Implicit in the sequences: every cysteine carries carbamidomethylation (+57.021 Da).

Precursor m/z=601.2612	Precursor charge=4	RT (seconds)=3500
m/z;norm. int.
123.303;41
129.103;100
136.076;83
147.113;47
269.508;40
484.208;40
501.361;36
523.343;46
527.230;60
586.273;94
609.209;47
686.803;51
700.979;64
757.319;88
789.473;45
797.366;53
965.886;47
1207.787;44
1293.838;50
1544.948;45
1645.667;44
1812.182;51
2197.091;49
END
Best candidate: DWRAGPNVCRCCLTEGCYK, probability 90%
Chemical formula: C98H152N32O31S4 | Calculated mass: 2401.0184 Da | Mass error: -1.1 ppm | Matched intensity: 51% | Cleavages seen: 7 of 18 | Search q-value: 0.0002 | Protein: Oocyte zinc finger protein XlCOF8.4-like isoform X1 (LOC113505446, A0A7E5WUU0) | Residues: 7-25 | Protein's organism: Trichoplusia ni | Order taken from the database: D1-W2, R3-G5, P6-N7, V8-C11, C12-L13, T14-E15, G16-Y18
Annotated peaks: 129.103 = y1-H2O+, 586.273 = b5+, 757.319 = y6+, 136.076 = imm(Y), 700.979 = y17+++, 527.230 = y4+, 797.366 = b7+, 686.803 = b11++, 147.113 = y1+

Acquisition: The analysed material came from Trichoplusia ni. Digestion enzyme: Asp-N. The fragmentation method was HCD, and the measurements were made on Orbitrap Exploris 480.